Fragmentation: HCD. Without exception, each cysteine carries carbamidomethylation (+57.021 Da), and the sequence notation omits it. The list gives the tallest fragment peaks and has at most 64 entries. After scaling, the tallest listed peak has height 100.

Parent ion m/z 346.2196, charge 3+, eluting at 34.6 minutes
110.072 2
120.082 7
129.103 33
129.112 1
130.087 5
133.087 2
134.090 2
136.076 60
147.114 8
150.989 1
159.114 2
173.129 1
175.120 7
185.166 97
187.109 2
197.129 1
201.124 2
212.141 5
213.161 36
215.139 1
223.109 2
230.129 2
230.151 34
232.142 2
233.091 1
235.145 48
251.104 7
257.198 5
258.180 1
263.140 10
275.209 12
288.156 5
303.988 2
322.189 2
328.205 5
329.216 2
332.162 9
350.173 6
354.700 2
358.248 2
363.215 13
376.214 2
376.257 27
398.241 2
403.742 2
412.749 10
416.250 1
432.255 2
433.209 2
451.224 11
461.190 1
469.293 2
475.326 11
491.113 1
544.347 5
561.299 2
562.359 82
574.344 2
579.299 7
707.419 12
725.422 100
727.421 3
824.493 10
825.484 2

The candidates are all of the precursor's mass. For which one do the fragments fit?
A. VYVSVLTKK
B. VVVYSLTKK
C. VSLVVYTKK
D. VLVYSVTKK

D, sequence VLVYSVTKK.

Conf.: 0.99
Assigned peaks: 129.103 y1-18; 130.087 y1-17; 136.076 Y immonium; 147.114 y1; 159.114 SV-28 internal; 173.129 VT-28 internal; 185.166 a2; 187.109 SV internal; 201.124 VT internal; 212.141 TK-18 internal; 213.161 b2; 223.109 YS-28 internal; 230.151 TK internal; 233.091 YS-18 internal; 235.145 VY-28 internal; 251.104 YS internal; 257.198 y2-18; 258.180 y2-17; 263.140 VY internal; 275.209 y2; 288.156 SVT internal; 332.162 VYS-18 internal; 350.173 VYS internal; 354.700 y6-17^2; 358.248 y3-18; 363.215 y6^2; 376.257 y3; 403.742 y7-18^2; 412.749 y7^2; 416.250 SVTK internal; 451.224 YSVT internal; 469.293 y8^2; 475.326 y4; 544.347 y5-18; 562.359 y5; 707.419 y6-18; 725.422 y6; 824.493 y7